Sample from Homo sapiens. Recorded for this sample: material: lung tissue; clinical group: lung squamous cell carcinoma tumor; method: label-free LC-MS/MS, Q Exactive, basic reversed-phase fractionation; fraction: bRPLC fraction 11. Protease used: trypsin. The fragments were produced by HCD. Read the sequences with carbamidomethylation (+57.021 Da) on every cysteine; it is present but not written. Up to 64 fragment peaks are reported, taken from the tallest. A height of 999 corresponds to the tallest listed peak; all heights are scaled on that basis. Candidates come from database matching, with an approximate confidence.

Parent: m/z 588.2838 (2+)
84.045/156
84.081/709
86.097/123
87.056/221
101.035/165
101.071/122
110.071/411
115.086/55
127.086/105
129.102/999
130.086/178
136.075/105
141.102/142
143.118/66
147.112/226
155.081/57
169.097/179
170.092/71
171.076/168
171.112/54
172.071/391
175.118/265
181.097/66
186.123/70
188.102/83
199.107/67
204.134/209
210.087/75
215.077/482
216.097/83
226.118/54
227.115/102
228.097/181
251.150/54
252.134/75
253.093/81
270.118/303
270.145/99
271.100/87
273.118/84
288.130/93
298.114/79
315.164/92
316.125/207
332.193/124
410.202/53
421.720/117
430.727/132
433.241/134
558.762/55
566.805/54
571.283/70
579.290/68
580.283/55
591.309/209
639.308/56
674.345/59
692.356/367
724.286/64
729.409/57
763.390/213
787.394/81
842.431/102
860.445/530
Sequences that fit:
1. [Carbamyl]-GNTPATGTTQGK (very high, 99%)
Molecular formula: C46H78N16O20
Theoretical neutral mass: 1174.5578 Da
Precursor mass error: -4.1 ppm
Observed mass: 1174.553 Da
Residues whose order the peaks leave open: G7-T8
Fragment matches:
* 147.112 = y1
* 204.134 = y2
* 332.193 = y3
* 433.241 = y4
* 591.309 = y6
* 692.356 = y7
* 763.390 = y8
* 860.445 = y9
* 430.727 = y9(2+)
* 101.035 = b1
* 215.077 = b2
* 316.125 = b3
* 129.102 = y1-H2O
* 130.086 = y1-NH3
* 186.123 = y2-H2O
* 315.164 = y3-NH3
* 674.345 = y7-H2O
* 842.431 = y9-H2O
* 421.720 = y9-H2O(2+)
* 298.114 = b3-H2O
* 288.130 = a3
* 252.134 = internal TPA-H2O
* 270.145 = internal TPA
* 84.045 = imm(Q-NH3)
* 84.081 = imm(K-NH3)
* 87.056 = imm(N)
* 101.071 = imm(Q)